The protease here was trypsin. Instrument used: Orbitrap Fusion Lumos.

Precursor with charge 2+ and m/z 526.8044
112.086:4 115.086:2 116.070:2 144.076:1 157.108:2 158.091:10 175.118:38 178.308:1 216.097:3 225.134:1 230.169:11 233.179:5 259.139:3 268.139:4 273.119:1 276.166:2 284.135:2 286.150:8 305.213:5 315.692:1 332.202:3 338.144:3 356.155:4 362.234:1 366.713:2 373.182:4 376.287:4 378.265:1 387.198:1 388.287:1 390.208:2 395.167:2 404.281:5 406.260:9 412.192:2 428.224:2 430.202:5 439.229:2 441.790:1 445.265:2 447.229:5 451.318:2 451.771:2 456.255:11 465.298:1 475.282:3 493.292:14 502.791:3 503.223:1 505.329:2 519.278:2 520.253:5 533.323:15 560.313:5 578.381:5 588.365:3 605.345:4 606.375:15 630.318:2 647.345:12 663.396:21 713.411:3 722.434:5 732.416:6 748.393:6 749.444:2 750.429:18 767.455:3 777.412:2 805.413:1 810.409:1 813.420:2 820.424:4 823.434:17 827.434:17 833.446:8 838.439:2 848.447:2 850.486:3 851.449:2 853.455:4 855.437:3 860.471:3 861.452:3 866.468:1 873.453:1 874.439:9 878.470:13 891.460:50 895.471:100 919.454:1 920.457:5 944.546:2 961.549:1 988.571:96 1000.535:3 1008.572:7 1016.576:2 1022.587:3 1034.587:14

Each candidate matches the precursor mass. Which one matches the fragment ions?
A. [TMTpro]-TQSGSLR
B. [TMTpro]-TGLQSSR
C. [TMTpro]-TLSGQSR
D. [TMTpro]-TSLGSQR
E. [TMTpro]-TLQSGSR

D, which is [TMTpro]-TSLGSQR. Totals of matched b and y ions: 4 for A, 3 for B, 7 for C, 10 for D and 3 for E.

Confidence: 99%
Peak annotations: 112.086: imm. R-NH3, 157.108: y1-H2O, 158.091: y1-NH3, 175.118: y1, 273.119: internal GSQ, 286.150: y2-NH3, 305.213: cleaved tag, 373.182: y3-NH3, 378.265: a1, 390.208: y3, 406.260: b1, 430.202: y4-NH3, 447.229: y4, 465.298: a2, 475.282: b2-H2O, 493.292: b2, 560.313: y5, 578.381: a3, 588.365: b3-H2O, 606.375: b3, 630.318: y6-NH3, 647.345: y6, 663.396: b4, 722.434: a5, 732.416: b5-H2O, 750.429: b5, 860.471: b6-H2O, 861.452: b6-NH3